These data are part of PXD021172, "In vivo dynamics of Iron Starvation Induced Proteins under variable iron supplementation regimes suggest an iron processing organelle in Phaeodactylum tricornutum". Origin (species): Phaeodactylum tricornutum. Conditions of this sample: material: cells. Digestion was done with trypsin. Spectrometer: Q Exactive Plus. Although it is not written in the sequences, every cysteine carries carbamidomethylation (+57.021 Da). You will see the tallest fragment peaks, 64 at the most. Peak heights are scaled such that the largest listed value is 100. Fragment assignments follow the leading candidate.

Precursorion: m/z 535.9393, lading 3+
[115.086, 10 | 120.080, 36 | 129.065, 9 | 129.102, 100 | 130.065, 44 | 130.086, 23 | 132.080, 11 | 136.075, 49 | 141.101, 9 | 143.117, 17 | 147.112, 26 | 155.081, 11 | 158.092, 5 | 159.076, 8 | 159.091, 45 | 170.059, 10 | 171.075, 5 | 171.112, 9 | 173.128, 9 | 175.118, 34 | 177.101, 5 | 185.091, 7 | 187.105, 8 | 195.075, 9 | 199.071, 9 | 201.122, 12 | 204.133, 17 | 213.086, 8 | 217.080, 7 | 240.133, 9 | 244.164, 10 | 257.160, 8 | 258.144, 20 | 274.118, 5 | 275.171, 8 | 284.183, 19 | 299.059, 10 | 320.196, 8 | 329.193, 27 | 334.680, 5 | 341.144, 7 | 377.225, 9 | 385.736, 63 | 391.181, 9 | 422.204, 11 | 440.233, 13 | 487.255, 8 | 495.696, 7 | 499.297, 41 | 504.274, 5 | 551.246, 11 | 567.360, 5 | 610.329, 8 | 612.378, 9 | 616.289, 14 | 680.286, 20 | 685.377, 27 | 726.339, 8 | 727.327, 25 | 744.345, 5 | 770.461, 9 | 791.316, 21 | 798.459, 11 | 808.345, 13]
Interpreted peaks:
y(1) +K	147.112
y(2) +Q	275.171
y(3) +M[Oxidation]	422.204
y(4) +E	551.246
y(5) +E	680.286
y(6) +Q	808.345
b(4)	499.297
b(5) +W	685.377
b(6) +L	798.459
y(1)-H2O	129.102
y(1)-NH3	130.086
y(2)-H2O	257.160
y(2)-NH3	258.144
y(5)-CH4SO	616.289
y(6)-CH4SO	744.345
y(6)-NH3	791.316
b(5)-NH3 2+	334.680
a(6)	770.461
immonium W	159.091
ID: RKVDWLQEEM[Oxidation]QK [0.99]
Formula: C69H112N20O22S
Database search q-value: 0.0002
Species: Phaeodactylum tricornutum
Neutral mass: 1604.796 Da
Residues the ladder does not order: R1-D4